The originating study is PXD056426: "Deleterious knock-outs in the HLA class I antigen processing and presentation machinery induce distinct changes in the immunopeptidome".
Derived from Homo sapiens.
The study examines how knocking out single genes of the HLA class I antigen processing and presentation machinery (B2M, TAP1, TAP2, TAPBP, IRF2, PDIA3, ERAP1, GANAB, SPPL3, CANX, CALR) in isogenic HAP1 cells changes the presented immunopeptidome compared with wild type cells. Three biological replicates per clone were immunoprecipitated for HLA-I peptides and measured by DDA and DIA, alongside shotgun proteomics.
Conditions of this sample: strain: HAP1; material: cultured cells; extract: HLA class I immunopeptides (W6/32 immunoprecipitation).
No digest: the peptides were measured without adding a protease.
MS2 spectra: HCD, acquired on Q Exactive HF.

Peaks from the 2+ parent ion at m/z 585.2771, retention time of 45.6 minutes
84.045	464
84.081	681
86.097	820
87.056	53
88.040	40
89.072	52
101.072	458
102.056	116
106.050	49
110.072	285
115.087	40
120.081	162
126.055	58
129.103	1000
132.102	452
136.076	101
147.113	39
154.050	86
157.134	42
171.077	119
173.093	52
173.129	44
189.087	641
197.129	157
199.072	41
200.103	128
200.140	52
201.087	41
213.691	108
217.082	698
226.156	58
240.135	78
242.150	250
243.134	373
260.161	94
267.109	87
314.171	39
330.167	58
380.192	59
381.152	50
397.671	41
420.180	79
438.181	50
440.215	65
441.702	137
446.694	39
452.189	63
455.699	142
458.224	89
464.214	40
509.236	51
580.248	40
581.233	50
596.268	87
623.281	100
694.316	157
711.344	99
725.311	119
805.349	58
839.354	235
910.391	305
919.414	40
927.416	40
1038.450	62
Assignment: SELEHENAQL, 0.99
PTMs: none
Elemental formula: C48H76N14O20
Matched intensity: 63%
Backbone bonds with an ion: 8 of 9
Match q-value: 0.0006
Protein match: Centrosomal protein of 78 kDa (CEP78, Q5JTW2)
Residues: 485-494
Assignments: imm. E-H2O = 84.045, imm. L/I = 86.097, imm. N = 87.056, imm. Q = 101.072, imm. E = 102.056, imm. H = 110.072, y1 = 132.102, a2 = 189.087, b2-H2O = 199.072, internal AQ = 200.103, b2 = 217.082, y2-H2O = 242.150, y2-NH3 = 243.134, y2 = 260.161, internal EH = 267.109, y3-NH3 = 314.171, b3 = 330.167, internal LEH = 380.192, internal HEN = 381.152, b7(2+) = 420.180, b8-H2O(2+) = 446.694, internal HENA = 452.189, b8(2+) = 455.699, internal ELEH = 509.236, b5 = 596.268, y6-NH3 = 694.316, y6 = 711.344, b6 = 725.311, b7 = 839.354, b8 = 910.391, b9 = 1038.450